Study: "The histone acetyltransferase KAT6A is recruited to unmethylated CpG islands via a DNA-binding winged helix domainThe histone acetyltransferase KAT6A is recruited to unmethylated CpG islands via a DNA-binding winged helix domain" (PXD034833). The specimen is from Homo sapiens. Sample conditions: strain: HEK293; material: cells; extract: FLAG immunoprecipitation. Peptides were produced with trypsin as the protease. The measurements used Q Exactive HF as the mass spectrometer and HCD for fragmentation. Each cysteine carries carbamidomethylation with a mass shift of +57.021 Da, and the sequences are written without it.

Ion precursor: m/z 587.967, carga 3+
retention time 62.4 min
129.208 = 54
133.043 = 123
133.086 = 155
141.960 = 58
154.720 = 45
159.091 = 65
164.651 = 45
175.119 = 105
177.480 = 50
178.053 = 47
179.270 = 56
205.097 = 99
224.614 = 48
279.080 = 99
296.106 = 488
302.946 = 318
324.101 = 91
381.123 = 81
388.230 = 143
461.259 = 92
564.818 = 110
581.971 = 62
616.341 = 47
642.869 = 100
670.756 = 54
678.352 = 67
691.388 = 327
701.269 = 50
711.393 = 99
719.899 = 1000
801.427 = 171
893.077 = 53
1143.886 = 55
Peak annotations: 175.119 -> y1; 388.230 -> y3; 616.341 -> y5; 564.818 -> y9^2; 691.388 -> y12^2; 461.259 -> y12^3; 719.899 -> y13^2; 801.427 -> y14^2; 324.101 -> b2; 381.123 -> b3; 133.043 -> a1; 296.106 -> a2; 159.091 -> immonium W
Best candidate: CYGPGVGRIWLDNVR - 0.99
Modifications: only the fixed ones
Molecular formula: C78H120N24O21S
Monoisotopic mass: 1760.8781 Da
Share of listed intensity explained: 64%
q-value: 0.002
Organism: Homo sapiens
Residues the ladder does not order: P4-V6, G7-W10, L11-D12, N13-V14